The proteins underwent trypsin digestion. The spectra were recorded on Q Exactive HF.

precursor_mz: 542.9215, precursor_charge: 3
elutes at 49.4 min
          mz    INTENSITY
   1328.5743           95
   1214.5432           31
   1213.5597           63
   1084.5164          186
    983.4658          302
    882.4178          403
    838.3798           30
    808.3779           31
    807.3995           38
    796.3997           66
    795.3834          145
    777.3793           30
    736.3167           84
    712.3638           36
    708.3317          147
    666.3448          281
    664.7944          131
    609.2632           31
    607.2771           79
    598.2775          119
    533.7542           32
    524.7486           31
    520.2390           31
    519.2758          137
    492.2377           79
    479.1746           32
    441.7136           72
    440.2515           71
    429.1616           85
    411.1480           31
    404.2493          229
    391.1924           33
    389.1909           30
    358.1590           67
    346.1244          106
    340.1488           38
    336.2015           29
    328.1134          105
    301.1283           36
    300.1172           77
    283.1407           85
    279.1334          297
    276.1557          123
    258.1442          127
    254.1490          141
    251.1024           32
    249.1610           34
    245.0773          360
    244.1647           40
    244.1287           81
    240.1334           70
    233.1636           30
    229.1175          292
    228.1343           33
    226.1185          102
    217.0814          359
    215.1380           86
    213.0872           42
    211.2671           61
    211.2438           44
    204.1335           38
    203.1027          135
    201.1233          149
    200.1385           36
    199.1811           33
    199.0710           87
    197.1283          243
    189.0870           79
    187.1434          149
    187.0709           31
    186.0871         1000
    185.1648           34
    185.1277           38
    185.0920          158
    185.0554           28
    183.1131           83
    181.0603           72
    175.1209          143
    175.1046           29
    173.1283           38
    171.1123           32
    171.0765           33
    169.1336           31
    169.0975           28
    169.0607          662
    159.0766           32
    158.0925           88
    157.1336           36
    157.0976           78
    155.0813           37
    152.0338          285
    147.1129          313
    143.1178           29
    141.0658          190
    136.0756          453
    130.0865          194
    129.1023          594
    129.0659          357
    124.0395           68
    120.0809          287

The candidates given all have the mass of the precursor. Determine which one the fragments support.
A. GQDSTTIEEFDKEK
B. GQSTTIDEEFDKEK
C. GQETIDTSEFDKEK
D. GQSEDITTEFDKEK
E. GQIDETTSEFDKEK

Which one? E, GQIDETTSEFDKEK.

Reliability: confident
Fragment ions: imm. F = 120.08, y1-H2O+ = 129.10, y1-NH3+ = 130.09, y1+ = 147.11, a2+ = 158.09, b2-NH3+ = 169.06, int TS-H2O = 171.08, int TT-CO = 175.10, int TT-H2O = 185.09, b2+ = 186.09, int TS = 189.09, int SE-H2O = 199.07, int ID-CO = 201.12, int TT = 203.10, int SE = 217.08, int ID = 229.12, int DK = 244.13, int DE = 245.08, y2-H2O+ = 258.14, y2+ = 276.16, int DET-H2O = 328.11, int IDE-H2O = 340.15, int DET = 346.12, int IDE = 358.16, y6-H2O++ = 389.19, int FDK = 391.19, y3+ = 404.25, y7++ = 441.71, int SEFD = 479.17, y8++ = 492.24, y4+ = 519.28, int EFDK = 520.24, y9-H2O++ = 533.75, y10-H2O++ = 598.28, y10++ = 607.28, y11++ = 664.79, y5+ = 666.34, y6-H2O+ = 777.38, y6+ = 795.38, y6+ iso1 = 796.40, y7+ = 882.42, y8+ = 983.47, y9+ = 1084.52, y10+ = 1213.56, y10+ iso1 = 1214.54, y11+ = 1328.57